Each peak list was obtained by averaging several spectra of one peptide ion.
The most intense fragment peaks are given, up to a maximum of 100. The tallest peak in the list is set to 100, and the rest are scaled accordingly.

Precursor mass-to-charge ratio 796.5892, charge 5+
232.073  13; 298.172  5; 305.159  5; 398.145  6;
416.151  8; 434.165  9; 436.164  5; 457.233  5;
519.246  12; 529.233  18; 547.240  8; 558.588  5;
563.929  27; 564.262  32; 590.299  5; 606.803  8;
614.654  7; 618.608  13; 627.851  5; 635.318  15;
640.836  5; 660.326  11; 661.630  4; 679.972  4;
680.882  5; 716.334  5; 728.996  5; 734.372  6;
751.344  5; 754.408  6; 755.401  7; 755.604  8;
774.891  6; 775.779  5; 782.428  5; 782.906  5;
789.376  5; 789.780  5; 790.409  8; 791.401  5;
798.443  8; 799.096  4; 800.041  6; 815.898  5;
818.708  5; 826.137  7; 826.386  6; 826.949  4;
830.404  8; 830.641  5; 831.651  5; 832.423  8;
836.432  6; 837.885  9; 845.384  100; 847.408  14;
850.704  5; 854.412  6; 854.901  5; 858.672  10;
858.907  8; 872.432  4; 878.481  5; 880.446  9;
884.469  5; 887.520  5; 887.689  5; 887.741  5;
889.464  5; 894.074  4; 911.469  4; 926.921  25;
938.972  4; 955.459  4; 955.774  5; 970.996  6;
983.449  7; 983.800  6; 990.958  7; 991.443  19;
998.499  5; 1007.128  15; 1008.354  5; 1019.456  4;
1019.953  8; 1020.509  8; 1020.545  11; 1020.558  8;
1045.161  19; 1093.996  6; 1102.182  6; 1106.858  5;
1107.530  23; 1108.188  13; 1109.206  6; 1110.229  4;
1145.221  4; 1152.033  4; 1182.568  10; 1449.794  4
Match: AC(+57.02)TTIIWIASALHAAVNFGQ(+0.98)YPYC(+57.02)GYHPNRPSVSR - 0.55; or AC(+57.02)TTIIWIASALHAAVN(+0.98)FGQYPYC(+57.02)GYHPNRPSVSR - 0.35
These differ only in where the modification sits.
Ions assigned (top candidate): 606.80 y10++, 635.32 y11++, 845.38 y14++, 563.93 y14+++, 926.92 y15++, 991.44 y16++, 1019.95 y17++, 983.80 y26+++, 1045.16 y28+++, 1182.57 y31+++, 232.07 b2, 434.17 b4, 547.24 b5, 660.33 b6, 755.40 b14++, 971.00 b18++, 416.15 b4-H2O, 529.23 b5-H2O, 519.25 a5, 564.26 y14+++ isotope

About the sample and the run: The sample analysed here came from Zea mays. Fragmented using CID.